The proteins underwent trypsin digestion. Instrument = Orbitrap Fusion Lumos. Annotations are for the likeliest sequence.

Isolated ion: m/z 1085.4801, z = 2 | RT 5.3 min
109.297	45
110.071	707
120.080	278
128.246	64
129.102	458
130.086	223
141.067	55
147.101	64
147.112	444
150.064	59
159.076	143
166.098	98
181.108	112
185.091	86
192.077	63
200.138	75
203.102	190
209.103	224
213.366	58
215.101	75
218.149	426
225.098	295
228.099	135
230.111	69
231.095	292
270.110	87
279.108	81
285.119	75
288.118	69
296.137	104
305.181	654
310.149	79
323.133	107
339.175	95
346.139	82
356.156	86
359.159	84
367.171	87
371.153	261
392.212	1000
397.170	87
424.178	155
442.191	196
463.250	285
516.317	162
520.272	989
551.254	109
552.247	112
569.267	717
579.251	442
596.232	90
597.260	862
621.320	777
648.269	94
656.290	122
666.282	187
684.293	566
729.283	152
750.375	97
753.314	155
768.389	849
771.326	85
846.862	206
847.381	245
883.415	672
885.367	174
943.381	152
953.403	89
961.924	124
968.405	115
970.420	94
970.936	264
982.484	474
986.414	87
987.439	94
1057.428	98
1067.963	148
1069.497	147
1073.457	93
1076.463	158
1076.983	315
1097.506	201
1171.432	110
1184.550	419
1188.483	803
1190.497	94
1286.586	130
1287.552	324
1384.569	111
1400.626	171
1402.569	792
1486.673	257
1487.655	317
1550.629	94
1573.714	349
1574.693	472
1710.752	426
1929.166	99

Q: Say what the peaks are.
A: 147.112 -> y1; 218.149 -> y2; 305.181 -> y3; 392.212 -> y4; 463.250 -> y5; 520.272 -> y6; 621.320 -> y7; 768.389 -> y8; 883.415 -> y9; 982.484 -> y10; 1097.506 -> y11; 1184.550 -> y12; 1486.673 -> y15; 1710.752 -> y17; 231.095 -> b2; 288.118 -> b3; 597.260 -> b6; 684.293 -> b7; 771.326 -> b8; 885.367 -> b9; 986.414 -> b10; 1073.457 -> b11; 1188.483 -> b12; 1287.552 -> b13; 1402.569 -> b14; 129.102 -> y1-H2O; 130.086 -> y1-NH3; 200.138 -> y2-H2O; 750.375 -> y8-H2O; 961.924 -> y20-NH3++; 270.110 -> b3-H2O; 371.153 -> b4-H2O; 442.191 -> b5-H2O; 579.251 -> b6-H2O; 666.282 -> b7-H2O; 753.314 -> b8-H2O; 968.405 -> b10-H2O; 1384.569 -> b14-H2O; 203.102 -> a2; 569.267 -> a6; 1076.463 -> p-H2O++; 141.067 -> GT-H2O internal; 159.076 -> GT internal; 181.108 -> AH-CO internal; 209.103 -> AH internal; 215.101 -> DV internal; 225.098 -> HS internal; 230.111 -> GTA internal; 296.137 -> AHS internal; 310.149 -> TAH internal; 367.171 -> GTAH internal; 110.071 -> imm. H; 120.080 -> imm. F

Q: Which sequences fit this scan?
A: TEGTAHSSNTSDVDFTGASSAK
Estimated probability: 0.99

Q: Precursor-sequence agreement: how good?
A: Taking 1085.4802 as the calculated m/z, the error equals -0.1 ppm.

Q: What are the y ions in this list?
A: y1, y2, y3, y4, y5, y6, y7, y8, y9, y10, y11, y12, y15 and y17.